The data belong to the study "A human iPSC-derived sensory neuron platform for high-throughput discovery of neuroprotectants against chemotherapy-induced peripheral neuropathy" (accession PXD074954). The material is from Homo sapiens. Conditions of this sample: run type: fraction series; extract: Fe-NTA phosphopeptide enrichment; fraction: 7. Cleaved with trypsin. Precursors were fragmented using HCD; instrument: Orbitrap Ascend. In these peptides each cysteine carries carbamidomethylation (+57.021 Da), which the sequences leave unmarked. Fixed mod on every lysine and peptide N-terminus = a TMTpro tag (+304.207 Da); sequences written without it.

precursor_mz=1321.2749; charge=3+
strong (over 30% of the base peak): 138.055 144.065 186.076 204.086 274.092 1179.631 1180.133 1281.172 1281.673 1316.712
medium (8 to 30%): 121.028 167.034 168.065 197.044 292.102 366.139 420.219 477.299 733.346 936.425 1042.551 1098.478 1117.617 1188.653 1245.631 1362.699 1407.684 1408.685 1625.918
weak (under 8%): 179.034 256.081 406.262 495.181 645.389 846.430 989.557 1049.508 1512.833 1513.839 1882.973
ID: TAPAGTSVQAQPVLPTDSASR + O-linked sugar of composition HexNAc2Hex2NeuAc3 (+1603.551 Da) (site open) (good)
Explained peaks:
138.055 oxonium HexNAc fragment
144.065 oxonium HexNAc fragment
168.065 oxonium HexNAc-2H2O
186.076 oxonium HexNAc-H2O
204.086 oxonium HexNAc
274.092 oxonium NeuAc-H2O
292.102 oxonium NeuAc
366.139 oxonium HexHexNAc
406.262 b1
420.219 y4
477.299 b2
645.389 b4
733.346 y7
846.430 y8
989.557 b8
1042.551 y10
1117.617 b9
1179.631 Y0²⁺
1180.133 Y0²⁺ iso1
1188.653 b10
1281.172 Y1²⁺
1281.673 Y1²⁺ iso1
1316.712 b11
1512.833 b13
1513.839 b13 iso1
1625.918 b14